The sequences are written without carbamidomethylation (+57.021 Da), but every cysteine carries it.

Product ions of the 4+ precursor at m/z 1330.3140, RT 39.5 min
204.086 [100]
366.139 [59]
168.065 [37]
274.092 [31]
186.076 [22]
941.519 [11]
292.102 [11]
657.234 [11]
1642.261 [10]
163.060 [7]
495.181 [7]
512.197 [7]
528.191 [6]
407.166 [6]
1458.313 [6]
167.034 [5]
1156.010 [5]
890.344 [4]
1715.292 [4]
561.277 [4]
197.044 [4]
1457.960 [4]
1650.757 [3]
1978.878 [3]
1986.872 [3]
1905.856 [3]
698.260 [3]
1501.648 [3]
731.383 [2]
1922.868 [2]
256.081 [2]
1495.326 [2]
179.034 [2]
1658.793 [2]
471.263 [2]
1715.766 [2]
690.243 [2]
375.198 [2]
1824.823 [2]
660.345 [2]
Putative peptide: MHYDQSQPPYYNVTAMNVPIAVWNGGK with an N-glycan of about 2238 Da, composition not settled
Match confidence: 0.90
Neutral mass: 5317.227 Da
Fragment matches:
204.086,HexNAc oxonium
366.139,HexHexNAc oxonium
168.065,HexNAc-2H2O oxonium
274.092,NeuAc-H2O oxonium
186.076,HexNAc-H2O oxonium
941.519,y9
292.102,NeuAc oxonium
657.234,HexHexNAcNeuAc oxonium
1642.261,Y1 2+
528.191,Hex2HexNAc oxonium
890.344,b7
561.277,y5
1986.872,Y5 2+
1905.856,Y4 2+
731.383,y7
471.263,y9 2+
375.198,y4
1824.823,Y3 2+
660.345,y6

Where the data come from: The proteins were cleaved with trypsin. The method of fragmentation was HCD.